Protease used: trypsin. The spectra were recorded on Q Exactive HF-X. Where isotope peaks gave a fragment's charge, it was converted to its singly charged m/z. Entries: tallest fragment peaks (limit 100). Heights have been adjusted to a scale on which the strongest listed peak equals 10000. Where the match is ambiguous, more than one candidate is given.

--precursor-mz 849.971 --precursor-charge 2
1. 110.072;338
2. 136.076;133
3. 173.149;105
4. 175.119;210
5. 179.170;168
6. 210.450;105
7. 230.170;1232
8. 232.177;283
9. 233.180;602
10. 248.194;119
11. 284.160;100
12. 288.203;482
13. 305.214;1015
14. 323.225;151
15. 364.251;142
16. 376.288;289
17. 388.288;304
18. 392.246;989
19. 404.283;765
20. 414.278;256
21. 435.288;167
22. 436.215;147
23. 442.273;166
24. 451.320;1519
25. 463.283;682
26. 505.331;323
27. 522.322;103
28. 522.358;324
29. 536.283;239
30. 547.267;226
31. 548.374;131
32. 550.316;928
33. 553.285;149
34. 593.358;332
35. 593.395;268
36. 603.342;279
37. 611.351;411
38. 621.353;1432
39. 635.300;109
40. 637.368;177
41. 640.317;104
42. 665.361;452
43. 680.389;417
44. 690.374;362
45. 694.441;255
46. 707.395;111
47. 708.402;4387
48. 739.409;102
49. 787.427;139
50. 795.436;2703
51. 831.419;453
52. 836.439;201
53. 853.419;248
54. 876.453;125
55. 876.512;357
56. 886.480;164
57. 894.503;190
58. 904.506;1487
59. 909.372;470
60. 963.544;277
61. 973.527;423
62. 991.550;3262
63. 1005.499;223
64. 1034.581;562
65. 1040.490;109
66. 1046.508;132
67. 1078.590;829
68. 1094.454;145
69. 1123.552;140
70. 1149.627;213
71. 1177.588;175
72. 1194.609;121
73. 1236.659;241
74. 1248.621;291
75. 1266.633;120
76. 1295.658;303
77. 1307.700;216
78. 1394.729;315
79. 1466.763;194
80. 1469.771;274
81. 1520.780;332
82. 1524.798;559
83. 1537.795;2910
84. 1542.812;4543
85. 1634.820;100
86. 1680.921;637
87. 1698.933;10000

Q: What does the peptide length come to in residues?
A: Its length is 11 residues.

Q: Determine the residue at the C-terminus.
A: Lysine, symbol K.

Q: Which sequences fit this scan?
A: {"[+304.2071]-SASASPVSPC[+57.0215]K[+304.2071]": "99%"}

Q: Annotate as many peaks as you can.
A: 1698.933 prec, 708.402 y3, 795.436 y4, 451.320 y1, 904.506 b7, 621.353 b4, 305.214 whole tag, 392.246 b1, 550.316 b3, 1078.590 y7, 463.283 b2, 973.527 b8-H2O, 611.351 y2, 690.374 b5-H2O, 876.512 a7, 593.358 a4, 1248.621 b10, 603.342 b4-H2O, 1236.659 y9, 1307.700 y10, 1149.627 y8, 894.503 y5, 435.288 a2, 364.251 a1, 787.427 b6-H2O, 522.322 a3, 284.160 int. SPV

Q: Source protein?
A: MAP7 domain-containing protein 1 isoform X1 (MAP7D1, A0A9F2RCJ7), residues 334 to 344.

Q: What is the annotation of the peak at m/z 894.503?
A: Assignment for m/z 894.503: y5, i.e. the last 5 residues (VSPCK), charge 1+.

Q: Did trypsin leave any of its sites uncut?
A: Zero missed sites.